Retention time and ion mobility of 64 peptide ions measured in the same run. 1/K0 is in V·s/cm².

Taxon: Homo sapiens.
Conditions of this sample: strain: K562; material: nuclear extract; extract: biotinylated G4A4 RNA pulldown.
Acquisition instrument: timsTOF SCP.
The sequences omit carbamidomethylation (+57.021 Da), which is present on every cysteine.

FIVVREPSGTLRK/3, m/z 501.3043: 16.9 min, 1/K0 0.795
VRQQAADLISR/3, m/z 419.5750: 14.0 min, 1/K0 0.726
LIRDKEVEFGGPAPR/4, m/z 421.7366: 16.2 min, 1/K0 0.767
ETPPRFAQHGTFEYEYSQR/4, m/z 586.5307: 20.1 min, 1/K0 0.834
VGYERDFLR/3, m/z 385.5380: 20.1 min, 1/K0 0.700
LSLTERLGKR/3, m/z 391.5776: 15.4 min, 1/K0 0.700
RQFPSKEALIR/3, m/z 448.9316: 14.6 min, 1/K0 0.760
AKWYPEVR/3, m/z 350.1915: 17.7 min, 1/K0 0.675
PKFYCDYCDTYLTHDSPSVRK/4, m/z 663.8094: 20.9 min, 1/K0 0.882
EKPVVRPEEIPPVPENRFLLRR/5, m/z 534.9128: 23.0 min, 1/K0 0.827
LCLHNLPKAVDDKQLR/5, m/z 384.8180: 18.7 min, 1/K0 0.726
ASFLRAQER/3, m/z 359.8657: 13.4 min, 1/K0 0.677
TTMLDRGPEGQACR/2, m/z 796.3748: 13.9 min, 1/K0 1.017
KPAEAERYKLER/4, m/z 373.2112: 9.3 min, 1/K0 0.700
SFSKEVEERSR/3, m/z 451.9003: 10.7 min, 1/K0 0.745
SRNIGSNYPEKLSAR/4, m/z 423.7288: 13.6 min, 1/K0 0.761
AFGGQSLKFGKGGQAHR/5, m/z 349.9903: 13.4 min, 1/K0 0.697
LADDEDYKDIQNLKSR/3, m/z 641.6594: 18.7 min, 1/K0 0.898
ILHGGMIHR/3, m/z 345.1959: 10.7 min, 1/K0 0.678
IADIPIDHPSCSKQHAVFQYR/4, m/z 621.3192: 19.9 min, 1/K0 0.881
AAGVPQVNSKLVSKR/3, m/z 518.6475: 14.3 min, 1/K0 0.794
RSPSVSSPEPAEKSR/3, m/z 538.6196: 7.8 min, 1/K0 0.811
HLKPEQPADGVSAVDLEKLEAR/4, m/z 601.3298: 22.6 min, 1/K0 0.906
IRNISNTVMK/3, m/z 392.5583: 13.9 min, 1/K0 0.683
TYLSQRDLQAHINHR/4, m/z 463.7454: 16.1 min, 1/K0 0.709
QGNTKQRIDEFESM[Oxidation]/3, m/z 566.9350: 15.7 min, 1/K0 0.763
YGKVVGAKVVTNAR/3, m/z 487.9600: 11.1 min, 1/K0 0.832
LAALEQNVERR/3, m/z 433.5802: 15.0 min, 1/K0 0.724
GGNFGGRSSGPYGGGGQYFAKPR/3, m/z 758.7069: 17.5 min, 1/K0 1.018
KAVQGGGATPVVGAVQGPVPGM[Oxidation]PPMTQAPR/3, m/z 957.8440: 22.3 min, 1/K0 1.037
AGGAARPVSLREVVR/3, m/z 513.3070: 15.5 min, 1/K0 0.813
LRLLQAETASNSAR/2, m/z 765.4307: 17.7 min, 1/K0 1.033
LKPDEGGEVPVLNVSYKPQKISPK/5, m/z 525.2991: 21.7 min, 1/K0 0.842
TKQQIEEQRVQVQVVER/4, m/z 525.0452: 15.6 min, 1/K0 0.828
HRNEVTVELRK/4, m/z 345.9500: 9.2 min, 1/K0 0.662
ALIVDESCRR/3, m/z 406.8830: 14.1 min, 1/K0 0.724
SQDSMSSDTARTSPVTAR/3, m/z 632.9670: 12.3 min, 1/K0 0.832
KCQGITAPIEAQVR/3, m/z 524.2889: 18.2 min, 1/K0 0.834
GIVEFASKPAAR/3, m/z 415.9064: 17.6 min, 1/K0 0.752
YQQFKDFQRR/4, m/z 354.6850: 14.4 min, 1/K0 0.675
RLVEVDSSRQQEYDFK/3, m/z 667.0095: 17.8 min, 1/K0 0.893
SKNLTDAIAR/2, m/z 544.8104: 14.4 min, 1/K0 0.863
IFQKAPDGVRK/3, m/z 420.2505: 9.6 min, 1/K0 0.732
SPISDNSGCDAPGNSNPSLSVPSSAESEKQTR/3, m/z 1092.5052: 18.5 min, 1/K0 1.033
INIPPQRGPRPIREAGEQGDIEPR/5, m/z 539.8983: 16.3 min, 1/K0 0.879
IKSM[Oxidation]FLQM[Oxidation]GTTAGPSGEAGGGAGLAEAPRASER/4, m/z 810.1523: 19.7 min, 1/K0 1.022
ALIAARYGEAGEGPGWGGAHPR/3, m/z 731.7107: 20.4 min, 1/K0 0.978
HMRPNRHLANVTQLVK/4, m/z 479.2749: 14.0 min, 1/K0 0.834
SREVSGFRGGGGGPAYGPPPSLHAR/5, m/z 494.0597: 16.5 min, 1/K0 0.850
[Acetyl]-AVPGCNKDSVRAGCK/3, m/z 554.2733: 11.3 min, 1/K0 0.832
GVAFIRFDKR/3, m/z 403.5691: 20.2 min, 1/K0 0.704
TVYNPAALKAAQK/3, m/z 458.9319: 15.8 min, 1/K0 0.782
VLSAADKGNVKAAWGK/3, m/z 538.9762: 15.0 min, 1/K0 0.853
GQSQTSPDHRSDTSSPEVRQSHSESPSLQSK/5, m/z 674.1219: 9.3 min, 1/K0 0.861
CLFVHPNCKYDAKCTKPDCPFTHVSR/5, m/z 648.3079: 17.5 min, 1/K0 0.921
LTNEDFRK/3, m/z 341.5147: 10.6 min, 1/K0 0.653
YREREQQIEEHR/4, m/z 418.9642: 7.4 min, 1/K0 0.700
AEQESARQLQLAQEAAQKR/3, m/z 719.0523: 16.6 min, 1/K0 0.950
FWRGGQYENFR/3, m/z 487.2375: 20.9 min, 1/K0 0.791
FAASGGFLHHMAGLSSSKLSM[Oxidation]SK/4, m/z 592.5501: 23.2 min, 1/K0 0.889
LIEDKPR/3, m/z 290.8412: 7.7 min, 1/K0 0.649
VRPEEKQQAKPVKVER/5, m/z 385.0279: 6.2 min, 1/K0 0.723
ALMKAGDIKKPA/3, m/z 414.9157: 12.3 min, 1/K0 0.730
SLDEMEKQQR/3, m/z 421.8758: 11.8 min, 1/K0 0.755